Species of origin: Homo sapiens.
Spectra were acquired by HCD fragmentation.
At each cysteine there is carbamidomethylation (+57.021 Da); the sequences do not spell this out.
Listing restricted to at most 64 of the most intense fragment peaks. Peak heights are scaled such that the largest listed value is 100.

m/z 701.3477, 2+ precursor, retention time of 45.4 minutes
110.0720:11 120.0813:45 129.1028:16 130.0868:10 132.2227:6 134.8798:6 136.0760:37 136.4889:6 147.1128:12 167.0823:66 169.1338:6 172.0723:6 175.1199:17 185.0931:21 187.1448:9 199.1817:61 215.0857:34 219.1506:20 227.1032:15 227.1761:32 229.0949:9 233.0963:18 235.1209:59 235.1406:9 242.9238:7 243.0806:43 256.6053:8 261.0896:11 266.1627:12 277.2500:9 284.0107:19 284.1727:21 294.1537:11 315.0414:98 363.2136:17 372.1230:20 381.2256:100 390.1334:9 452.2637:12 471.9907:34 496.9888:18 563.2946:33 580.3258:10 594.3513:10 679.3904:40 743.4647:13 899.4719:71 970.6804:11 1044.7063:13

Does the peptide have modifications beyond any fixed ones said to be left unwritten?
No modifications to list.

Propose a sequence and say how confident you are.
EMELGYVQAPHK (99%)

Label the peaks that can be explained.
| m/z | ion |
|---|---|
| 110.0720 | Imm-H |
| 129.1028 | y1-H2O |
| 130.0868 | y1-NH3 |
| 136.0760 | Imm-Y |
| 147.1128 | y1 |
| 233.0963 | a2 |
| 243.0806 | b2-H2O |
| 261.0896 | b2 |
| 266.1627 | y2-H2O |
| 284.1727 | y2 |
| 363.2136 | y3-H2O |
| 372.1230 | b3-H2O |
| 381.2256 | y3 |
| 390.1334 | b3 |
| 452.2637 | y4 |
| 563.2946 | y5-NH3 |
| 580.3258 | y5 |
| 679.3904 | y6 |
| 899.4719 | y8 |